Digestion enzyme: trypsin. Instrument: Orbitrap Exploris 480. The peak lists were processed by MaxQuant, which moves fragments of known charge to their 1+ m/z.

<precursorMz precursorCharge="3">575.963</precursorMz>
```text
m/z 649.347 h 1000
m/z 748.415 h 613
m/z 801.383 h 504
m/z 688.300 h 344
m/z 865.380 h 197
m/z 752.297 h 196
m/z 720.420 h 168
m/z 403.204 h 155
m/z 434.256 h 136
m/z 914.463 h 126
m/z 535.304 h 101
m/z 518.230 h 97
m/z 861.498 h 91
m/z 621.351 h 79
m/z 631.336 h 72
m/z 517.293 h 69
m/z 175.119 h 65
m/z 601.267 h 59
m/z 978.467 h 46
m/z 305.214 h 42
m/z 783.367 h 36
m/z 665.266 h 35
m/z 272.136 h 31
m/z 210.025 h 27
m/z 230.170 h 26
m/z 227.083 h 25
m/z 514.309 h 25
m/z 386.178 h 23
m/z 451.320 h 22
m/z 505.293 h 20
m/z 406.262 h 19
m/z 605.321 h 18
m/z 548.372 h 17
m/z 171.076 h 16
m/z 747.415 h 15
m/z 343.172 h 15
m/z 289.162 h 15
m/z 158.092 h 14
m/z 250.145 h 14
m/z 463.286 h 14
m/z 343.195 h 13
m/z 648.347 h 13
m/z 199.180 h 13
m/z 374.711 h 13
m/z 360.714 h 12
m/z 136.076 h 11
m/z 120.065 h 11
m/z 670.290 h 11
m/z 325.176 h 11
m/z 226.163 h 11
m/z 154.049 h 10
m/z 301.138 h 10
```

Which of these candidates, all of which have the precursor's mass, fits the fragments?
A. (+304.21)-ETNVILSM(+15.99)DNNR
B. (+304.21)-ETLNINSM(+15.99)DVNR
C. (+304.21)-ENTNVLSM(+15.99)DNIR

The answer is A.

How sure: 99%
Peak labels: y1-NH3 at 158.092 | y1 at 175.119 | y2-NH3 at 272.136 | y2 at 289.162 | whole tag at 305.214 | y3-NH3 at 386.178 | y3 at 403.204 | a1 at 406.262 | b1 at 434.256 | b2-H2O at 517.293 | y4 at 518.230 | b2 at 535.304 | y5-CH4SO at 601.267 | a3 at 621.351 | b3-H2O at 631.336 | b3 at 649.347 | y5 at 665.266 | y6-CH4SO at 688.300 | a4 at 720.420 | b4 at 748.415 | y6 at 752.297 | y7-CH4SO at 801.383 | b5 at 861.498 | y7 at 865.380 | y8-CH4SO at 914.463 | y8 at 978.467